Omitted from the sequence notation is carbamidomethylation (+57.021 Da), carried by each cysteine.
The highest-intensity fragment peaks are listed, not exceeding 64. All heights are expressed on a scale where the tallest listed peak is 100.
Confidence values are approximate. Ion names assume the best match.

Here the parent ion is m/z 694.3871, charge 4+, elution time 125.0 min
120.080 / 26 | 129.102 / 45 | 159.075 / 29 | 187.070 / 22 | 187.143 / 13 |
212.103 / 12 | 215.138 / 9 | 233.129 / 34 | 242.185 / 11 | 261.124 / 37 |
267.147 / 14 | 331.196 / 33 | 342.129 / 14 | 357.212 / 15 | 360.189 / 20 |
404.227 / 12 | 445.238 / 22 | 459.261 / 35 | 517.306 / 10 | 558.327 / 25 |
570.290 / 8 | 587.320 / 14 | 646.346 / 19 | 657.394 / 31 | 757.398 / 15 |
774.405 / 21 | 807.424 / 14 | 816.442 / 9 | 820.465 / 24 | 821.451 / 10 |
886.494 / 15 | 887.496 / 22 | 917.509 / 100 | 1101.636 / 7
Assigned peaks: y8 917.509; y1-H2O 129.102; int(PY) 261.124; y8++ 459.261; int(PY-CO) 233.129; y3 331.196; y6 657.394; int(AS) 159.075; Imm-F 120.080; y5 558.327; y7 820.465; y4 445.238; int(PYV) 360.189; b3 357.212; b7 757.398; b14-H2O++ 807.424; int(PYVLN) 587.320; int(TL-CO) 187.143; int(NP) 212.103; b2 242.185; b14++ 816.442; int(TL) 215.138
Candidates, best first:
* LKDIASEFKEQLQTLIPYVLNPSK	90%
Modifications: none | Formula: C128H208N30O38 | Theoretical neutral mass: 2773.5266 Da | Precursor error: -2.6 ppm | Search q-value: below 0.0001 | Neutral mass: 2773.519 Da | Stretches of unproven order: L1-K2, I4-E7, F8-T14, P22-K24

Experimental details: The sample was prepared from Rattus norvegicus. Protein digestion was performed with trypsin. Acquired on Q Exactive.